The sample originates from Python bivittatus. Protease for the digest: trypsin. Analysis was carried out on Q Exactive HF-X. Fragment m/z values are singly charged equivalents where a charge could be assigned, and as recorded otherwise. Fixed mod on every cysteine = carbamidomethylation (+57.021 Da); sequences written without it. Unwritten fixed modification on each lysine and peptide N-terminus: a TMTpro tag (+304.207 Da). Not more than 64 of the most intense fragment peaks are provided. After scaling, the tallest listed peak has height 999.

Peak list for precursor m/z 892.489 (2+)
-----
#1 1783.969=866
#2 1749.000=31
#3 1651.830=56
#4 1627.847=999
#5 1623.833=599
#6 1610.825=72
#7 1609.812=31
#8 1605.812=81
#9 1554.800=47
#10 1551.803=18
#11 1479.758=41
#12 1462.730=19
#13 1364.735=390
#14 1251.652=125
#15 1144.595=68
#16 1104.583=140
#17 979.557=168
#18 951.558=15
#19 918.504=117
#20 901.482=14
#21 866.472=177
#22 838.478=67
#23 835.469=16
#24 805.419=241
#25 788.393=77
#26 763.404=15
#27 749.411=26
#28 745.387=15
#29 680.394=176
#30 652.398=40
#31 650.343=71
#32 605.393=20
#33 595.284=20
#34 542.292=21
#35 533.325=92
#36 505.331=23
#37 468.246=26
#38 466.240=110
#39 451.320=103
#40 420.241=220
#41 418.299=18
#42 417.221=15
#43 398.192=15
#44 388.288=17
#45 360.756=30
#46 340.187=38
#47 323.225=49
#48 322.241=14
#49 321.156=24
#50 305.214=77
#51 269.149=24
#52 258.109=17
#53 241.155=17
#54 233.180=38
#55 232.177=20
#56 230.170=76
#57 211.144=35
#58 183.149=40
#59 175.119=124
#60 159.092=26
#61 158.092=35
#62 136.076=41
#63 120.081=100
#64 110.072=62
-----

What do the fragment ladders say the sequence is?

The precursor ion at m/z 892.489 carries charge 2+, so its neutral mass is 1782.963 Da.

Take water plus a proton (19.018) as the start and read the y series from the C-terminus:
y1 175.119: +156.101 = R
y3 466.240: +291.121 = a mass that would fit Q + Y
y4 595.284: +129.044 = E
y6 805.419: +210.135 = a mass that would fit L/I + P
y7 918.504: +113.085 = L/I
y8 1104.583: +186.079 = W
y9 1251.652: +147.069 = F
y10 1364.735: +113.083 = L/I
Delta mass, final y ion to intact peptide (MH+): 419.24 = D with the terminal +304.21

Series: b; read from: N-terminus; start: a proton (1.007):
b1 420.241: +419.234 = D with the terminal +304.21
b2 533.325: +113.084 = L/I
b3 680.394: +147.069 = F
b4 866.472: +186.078 = W
b5 979.557: +113.085 = L/I

From these steps alone: DLFWL[gap 210.135]E[gap 291.121]R. Each L may be isoleucine.

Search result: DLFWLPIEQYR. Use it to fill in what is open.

PI accounts for the 210.135 gap (calc. 210.137).
QY accounts for the 291.121 gap (calc. 291.122).
Peptide mass: 1782.963 Da (calculated).

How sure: 0.99
Marked peaks: 120.081 (imm. F), 136.076 (imm. Y), 158.092 (y1-NH3), 159.092 (imm. W), 175.119 (y1), 305.214 (tag ion), 321.156 (y2-NH3), 340.187 (internal-PIE), 420.241 (b1), 466.240 (y3), 468.246 (internal-PIEQ), 505.331 (a2), 533.325 (b2), 595.284 (y4), 652.398 (a3), 680.394 (b3), 788.393 (y6-NH3), 805.419 (y6), 838.478 (a4), 866.472 (b4), 901.482 (y7-NH3), 918.504 (y7), 951.558 (a5), 979.557 (b5), 1104.583 (y8), 1251.652 (y9), 1364.735 (y10), 1783.969 (precursor)